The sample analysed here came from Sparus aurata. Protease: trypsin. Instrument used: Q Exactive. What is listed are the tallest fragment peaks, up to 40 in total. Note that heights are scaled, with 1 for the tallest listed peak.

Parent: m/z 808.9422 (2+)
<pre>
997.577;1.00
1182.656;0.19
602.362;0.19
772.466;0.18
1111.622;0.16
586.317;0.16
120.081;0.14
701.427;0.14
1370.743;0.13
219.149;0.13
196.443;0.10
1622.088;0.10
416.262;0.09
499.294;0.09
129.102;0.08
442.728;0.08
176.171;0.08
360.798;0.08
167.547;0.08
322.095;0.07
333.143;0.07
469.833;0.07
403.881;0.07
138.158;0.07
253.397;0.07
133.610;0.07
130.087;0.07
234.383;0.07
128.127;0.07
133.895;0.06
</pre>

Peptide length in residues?
It has 15 residues.

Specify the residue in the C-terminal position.
Arginine (R)

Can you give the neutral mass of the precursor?
It is 1615.870 Da, since (m/z − 1.00728) × 2 gives that value.

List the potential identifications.
1. VFSTANPQAVSVLQR (prob. 99%)

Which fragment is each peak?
{"120.081": "immonium F", "219.149": "a_2", "416.262": "y_3", "499.294": "y_9++", "602.362": "y_5", "701.427": "y_6", "772.466": "y_7", "997.577": "y_9", "1111.622": "y_10", "1182.656": "y_11", "1370.743": "y_13"}

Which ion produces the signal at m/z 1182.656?
m/z 1182.656 represents y_11, namely the last 11 residues (ANPQAVSVLQR), charge 1+.

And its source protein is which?
mitogen-activated protein kinase (MAPK12, A0A671TJN3), residues 305 to 319.

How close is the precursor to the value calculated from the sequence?
Expected m/z 808.9414; deviation +1.0 ppm.